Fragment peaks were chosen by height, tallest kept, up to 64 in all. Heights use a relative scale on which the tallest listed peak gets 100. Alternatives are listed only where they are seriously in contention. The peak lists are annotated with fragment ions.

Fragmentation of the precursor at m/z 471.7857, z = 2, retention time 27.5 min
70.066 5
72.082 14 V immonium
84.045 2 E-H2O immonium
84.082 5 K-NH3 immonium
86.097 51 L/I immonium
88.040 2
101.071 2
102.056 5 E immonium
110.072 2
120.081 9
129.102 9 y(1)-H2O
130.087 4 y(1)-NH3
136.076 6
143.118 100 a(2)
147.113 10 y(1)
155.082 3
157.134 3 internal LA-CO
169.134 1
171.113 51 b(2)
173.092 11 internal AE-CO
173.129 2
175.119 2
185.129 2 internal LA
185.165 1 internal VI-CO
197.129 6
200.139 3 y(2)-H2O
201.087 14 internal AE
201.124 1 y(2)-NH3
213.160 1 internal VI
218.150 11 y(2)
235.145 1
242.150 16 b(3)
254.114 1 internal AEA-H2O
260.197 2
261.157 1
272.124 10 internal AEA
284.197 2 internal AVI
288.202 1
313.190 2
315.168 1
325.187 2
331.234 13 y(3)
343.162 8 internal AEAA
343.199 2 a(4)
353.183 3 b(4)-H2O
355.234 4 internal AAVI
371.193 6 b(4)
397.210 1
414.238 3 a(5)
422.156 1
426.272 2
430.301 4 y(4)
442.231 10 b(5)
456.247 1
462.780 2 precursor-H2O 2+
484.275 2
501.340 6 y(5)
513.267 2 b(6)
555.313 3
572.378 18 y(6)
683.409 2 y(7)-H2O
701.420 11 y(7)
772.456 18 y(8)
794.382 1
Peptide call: GLAEAAVIAK
Estimated confidence: 99%
Calculated mass: 941.5546 Da | Explained intensity: 88% | Cleavages seen: 8 of 9 | Measured neutral mass: 941.557 Da

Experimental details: Proteolysis: trypsin. Peptides were fragmented with HCD.